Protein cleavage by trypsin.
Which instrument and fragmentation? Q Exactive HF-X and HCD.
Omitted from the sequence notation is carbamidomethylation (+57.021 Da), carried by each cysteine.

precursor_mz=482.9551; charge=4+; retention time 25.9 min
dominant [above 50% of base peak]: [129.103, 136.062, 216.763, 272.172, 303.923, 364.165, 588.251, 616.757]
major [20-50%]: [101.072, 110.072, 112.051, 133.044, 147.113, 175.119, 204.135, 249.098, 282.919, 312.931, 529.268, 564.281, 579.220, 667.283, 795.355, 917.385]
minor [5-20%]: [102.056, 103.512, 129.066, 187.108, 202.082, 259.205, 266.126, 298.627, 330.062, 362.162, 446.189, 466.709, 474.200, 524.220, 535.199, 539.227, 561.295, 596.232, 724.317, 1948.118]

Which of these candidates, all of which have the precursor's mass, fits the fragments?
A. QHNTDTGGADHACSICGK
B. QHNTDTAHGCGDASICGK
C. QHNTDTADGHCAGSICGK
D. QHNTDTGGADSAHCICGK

QHNTDTGGADHACSICGK, listed as A. Matched fragment ions of the b and y series: 14 for A, 9 for B, 10 for C and 11 for D.

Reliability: confident, 99%
Matched peaks: a1 at 101.072, imm(H) at 110.072, int GA at 129.066, y1-H2O at 129.103, imm(C(cam)) at 133.044, y1 at 147.113, y2-NH3 at 187.108, y2 at 204.135, b2-NH3 at 249.098, b2 at 266.126, b5^2 at 298.627, b3-H2O at 362.162, y3 at 364.165, y8^2 at 466.709, y9^2 at 524.220, y5 at 564.281, b5-NH3 at 579.220, y11^2 at 588.251, b5 at 596.232, y12^2 at 616.757, y13^2 at 667.283, y6 at 724.317, y7 at 795.355